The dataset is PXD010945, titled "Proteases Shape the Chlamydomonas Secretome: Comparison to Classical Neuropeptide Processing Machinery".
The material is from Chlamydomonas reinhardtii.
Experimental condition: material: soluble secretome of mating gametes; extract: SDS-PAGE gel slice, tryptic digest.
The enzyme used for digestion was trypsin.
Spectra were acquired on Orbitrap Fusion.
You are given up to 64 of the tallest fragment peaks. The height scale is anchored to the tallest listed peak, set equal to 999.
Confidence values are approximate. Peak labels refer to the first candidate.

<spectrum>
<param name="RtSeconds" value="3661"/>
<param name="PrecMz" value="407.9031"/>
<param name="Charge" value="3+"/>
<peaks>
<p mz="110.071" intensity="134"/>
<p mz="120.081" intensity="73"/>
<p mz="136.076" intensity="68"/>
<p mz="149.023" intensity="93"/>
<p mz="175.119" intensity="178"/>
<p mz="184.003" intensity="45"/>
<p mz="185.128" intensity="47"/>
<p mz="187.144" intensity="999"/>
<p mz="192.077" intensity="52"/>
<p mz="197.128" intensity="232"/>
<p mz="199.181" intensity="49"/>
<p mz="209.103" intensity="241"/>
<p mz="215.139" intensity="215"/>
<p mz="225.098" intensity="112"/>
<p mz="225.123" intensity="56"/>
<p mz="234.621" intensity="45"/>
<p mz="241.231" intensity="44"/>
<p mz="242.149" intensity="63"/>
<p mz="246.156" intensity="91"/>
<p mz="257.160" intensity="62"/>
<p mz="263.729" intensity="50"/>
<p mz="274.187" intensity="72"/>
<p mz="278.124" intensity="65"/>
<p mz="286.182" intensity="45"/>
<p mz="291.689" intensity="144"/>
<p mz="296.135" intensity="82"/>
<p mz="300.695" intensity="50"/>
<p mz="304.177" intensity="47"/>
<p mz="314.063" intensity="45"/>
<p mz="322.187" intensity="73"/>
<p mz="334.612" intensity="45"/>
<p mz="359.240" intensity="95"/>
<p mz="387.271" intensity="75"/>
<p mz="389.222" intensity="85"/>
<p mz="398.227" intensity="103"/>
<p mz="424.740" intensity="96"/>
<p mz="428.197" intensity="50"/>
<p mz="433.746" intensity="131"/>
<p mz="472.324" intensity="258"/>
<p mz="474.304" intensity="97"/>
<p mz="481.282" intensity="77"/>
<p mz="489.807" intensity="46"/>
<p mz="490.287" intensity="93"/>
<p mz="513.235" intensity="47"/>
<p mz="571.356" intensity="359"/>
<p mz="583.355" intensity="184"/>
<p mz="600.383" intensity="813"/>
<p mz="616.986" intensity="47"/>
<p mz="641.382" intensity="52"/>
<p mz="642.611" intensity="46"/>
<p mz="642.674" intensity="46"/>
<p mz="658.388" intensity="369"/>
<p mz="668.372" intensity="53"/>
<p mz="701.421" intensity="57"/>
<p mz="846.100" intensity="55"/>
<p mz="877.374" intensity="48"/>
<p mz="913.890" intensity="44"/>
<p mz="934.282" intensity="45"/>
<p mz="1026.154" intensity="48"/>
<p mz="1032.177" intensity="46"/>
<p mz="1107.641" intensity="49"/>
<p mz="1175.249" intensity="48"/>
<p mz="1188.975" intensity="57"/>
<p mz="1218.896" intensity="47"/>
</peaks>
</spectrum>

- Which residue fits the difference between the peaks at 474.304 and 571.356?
  They sit 97.052 apart, and that matches proline (P) (residue mass 97.053).

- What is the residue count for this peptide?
  Residues: 11.

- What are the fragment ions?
  y(1)+ (175.119), y(2)+ (274.187), y(3)+ (387.271), y(4)+ (474.304), y(5)+ (571.356), y(5)++ (286.182), y(6)+ (658.388), y(7)++ (398.227), y(8)++ (433.746), y(9)++ (490.287), y(2)-NH3+ (257.160), y(7)-H2O++ (389.222), y(8)-H2O++ (424.740), y(9)-H2O++ (481.282), b(2)-H2O+ (225.123), a(2)+ (215.139), internal-AHS-H2O (278.124), internal-AHS (296.135), internal-LAH (322.187), H immonium (110.071)

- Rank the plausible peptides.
  ELLAHSPSLVR (99%)

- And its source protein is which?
  Uncharacterized protein (CHLRE_09g405400v5, A8J814), residues 114 to 124.

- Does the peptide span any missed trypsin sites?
  None present.

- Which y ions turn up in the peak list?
  y1, y2, y3, y4, y5, y6, y7, y8 and y9.